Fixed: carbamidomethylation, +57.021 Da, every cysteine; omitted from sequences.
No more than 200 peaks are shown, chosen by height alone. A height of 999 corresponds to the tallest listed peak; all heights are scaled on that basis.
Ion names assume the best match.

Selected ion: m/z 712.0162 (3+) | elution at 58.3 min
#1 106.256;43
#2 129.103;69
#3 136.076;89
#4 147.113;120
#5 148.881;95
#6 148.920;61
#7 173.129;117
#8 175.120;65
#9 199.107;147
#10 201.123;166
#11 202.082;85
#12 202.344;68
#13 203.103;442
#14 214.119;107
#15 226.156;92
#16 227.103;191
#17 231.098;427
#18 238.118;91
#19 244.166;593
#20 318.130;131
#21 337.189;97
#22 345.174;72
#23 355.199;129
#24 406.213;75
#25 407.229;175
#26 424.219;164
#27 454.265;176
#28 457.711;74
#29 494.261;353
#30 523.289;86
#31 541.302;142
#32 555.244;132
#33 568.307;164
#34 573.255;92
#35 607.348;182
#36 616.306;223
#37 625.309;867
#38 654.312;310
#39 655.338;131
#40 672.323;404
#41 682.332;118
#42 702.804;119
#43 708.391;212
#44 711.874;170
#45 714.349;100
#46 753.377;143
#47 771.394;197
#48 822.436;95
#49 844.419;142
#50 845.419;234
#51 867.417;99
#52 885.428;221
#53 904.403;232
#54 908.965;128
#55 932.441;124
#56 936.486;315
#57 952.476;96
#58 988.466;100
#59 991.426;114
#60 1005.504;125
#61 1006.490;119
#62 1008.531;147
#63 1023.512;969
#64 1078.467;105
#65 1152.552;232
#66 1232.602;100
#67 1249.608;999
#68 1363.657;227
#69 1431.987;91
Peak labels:
1249.608,y11
1023.512,y9
625.309,y11²⁺
244.166,y2
203.103,a2
231.098,b2
672.323,b7
494.261,y4
936.486,y8
654.312,b7-H2O
1152.552,y10
1363.657,y12
616.306,y11-H2O²⁺
885.428,b9
708.391,y6
771.394,b8
227.103,int PE
607.348,y5
454.265,int PGTVV
407.229,y3
201.123,int TV
568.307,int PGTVVN
199.107,int PE-CO
753.377,b8-H2O
555.244,b6-H2O
318.130,b3
355.199,int PGTV
908.965,y17²⁺
1005.504,y9-H2O
147.113,y1
1006.490,y9-NH3
682.332,y12²⁺
173.129,int TV-CO
214.119,int VN
867.417,b9-H2O
952.476,y18²⁺
822.436,y7
573.255,b6
226.156,y2-H2O
136.076,immonium Y
202.082,int SN
129.103,y1-H2O
Best candidate: TESPGTVVNPESNNTISYPK
Reliability: high
Molecular formula: C91H144N24O35 | Monoisotopic mass: 2133.0226 Da | Cleavages seen: 16 of 19 | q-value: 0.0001 | Protein: SLH domain-containing protein (KIW84_012805, A0A9D5BIE7) | Organism: Pisum sativum | Order taken from the database: T1-E2, P4-T6

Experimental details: The origin of the sample is Lathyrus oleraceus. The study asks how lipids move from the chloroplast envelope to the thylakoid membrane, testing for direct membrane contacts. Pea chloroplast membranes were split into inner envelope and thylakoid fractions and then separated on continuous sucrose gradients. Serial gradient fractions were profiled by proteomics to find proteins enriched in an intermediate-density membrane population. Sample details: material: chloroplast membrane fraction; extract: sucrose gradient membrane fraction, in-gel tryptic digest. The digestion used trypsin. Mass spectrometer: Orbitrap Eclipse.